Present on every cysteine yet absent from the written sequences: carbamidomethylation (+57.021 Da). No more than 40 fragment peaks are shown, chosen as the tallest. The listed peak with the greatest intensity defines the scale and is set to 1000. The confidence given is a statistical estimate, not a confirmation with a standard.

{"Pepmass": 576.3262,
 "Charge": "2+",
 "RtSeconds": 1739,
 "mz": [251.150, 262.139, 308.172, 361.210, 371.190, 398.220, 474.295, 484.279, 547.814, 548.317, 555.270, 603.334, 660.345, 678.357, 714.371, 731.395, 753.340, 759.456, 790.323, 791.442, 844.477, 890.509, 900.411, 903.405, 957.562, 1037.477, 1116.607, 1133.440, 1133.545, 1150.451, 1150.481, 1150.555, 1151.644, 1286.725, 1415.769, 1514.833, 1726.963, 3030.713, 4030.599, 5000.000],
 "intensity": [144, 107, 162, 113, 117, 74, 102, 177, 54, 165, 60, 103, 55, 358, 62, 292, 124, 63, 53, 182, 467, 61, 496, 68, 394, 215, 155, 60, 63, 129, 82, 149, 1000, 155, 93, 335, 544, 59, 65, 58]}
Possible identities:
#1 GHLIQEIVDK (confidence 65%)
#2 GHIIQEIVDK (confidence 35%)
Peaks accounted for (best match): 262.139: y2 | 361.210: y3 | 474.295: y4 | 603.334: y5 | 731.395: y6 | 844.477: y7 | 957.562: y8 | 547.814: y9^2+ | 308.172: b3 | 678.357: b6 | 791.442: b7 | 890.509: b8 | 714.371: y6-NH3 | 660.345: b6-H2O | 1151.644: p | 371.190: int(IQE) | 484.279: int(LIQE)

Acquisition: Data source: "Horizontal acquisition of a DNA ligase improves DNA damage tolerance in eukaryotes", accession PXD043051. Sample source (organism): Adineta vaga. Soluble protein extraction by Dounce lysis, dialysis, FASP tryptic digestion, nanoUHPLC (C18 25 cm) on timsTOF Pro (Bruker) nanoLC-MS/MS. Sample conditions: material: whole animal soluble protein extract. Enzyme used for proteolysis: trypsin. Data acquired on timsTOF Pro.